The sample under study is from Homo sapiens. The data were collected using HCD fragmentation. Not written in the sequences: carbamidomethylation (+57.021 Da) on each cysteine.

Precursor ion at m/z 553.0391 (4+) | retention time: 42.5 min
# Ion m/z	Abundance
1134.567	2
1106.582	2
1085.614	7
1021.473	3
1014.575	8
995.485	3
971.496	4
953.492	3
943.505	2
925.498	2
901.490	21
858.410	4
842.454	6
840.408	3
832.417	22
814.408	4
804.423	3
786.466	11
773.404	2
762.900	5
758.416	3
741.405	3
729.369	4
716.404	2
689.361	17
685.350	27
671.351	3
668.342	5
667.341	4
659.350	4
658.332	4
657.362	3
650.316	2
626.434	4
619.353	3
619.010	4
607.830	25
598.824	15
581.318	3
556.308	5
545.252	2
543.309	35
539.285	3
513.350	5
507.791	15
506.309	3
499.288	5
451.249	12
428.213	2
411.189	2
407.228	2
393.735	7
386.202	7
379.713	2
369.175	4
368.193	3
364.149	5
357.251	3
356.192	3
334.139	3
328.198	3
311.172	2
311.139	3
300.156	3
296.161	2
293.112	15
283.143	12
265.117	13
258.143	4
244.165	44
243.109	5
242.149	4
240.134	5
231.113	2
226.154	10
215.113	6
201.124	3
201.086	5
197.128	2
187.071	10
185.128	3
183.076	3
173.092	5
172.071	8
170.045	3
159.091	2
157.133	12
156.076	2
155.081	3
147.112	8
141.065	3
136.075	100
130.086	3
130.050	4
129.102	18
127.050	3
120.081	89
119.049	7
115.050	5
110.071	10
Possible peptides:
1) KEQLGEFYEALDCLRIPK, probability 99%
PTMs: only the fixed ones
Error: +1.1 ppm
Measured neutral mass: 2208.127 Da
Order taken from the database: K1-E2
Assigned peaks:
  120.081 imm(F)
  129.102 y1-H2O
  130.086 y1-NH3
  136.075 imm(Y)
  147.112 y1
  157.133 int. AL-CO
  173.092 int. EA-CO
  183.076 int. EA-H2O
  185.128 int. AL
  187.071 int. GE
  201.086 int. EA
  226.154 y2-H2O
  240.134 b2-H2O
  242.149 int. QL
  244.165 y2
  258.143 b2
  265.117 int. YE-CO
  283.143 int. FY-CO
  293.112 int. YE
  300.156 int. LGE
  311.139 int. FY
  334.139 int. GEF
  357.251 y3
  364.149 int. YEA
  368.193 b3-H2O
  369.175 b3-NH3
  386.202 b3
  393.735 y6^2
  428.213 int. EQLG
  451.249 y7^2
  499.288 b4
  507.791 y8^2
  513.350 y4
  539.285 b5-NH3
  543.309 y9^2
  545.252 int. DCLR
  556.308 b5
  598.824 y10-H2O^2
  607.830 y10^2
  626.434 y5
  667.341 b6-H2O
  685.350 b6
  689.361 y11^2
  762.900 y12^2
  786.466 y6
  804.423 a7
  814.408 b7-H2O
  832.417 b7
  901.490 y7
  995.485 b8
  1014.575 y8
  1085.614 y9
Likely also present: GGGALLGDRWILTAAHTIYPK/4 at m/z 553.31, with b2 115.050, b3 172.071, b4 243.109, b5 356.192, y3 407.228, y6 758.416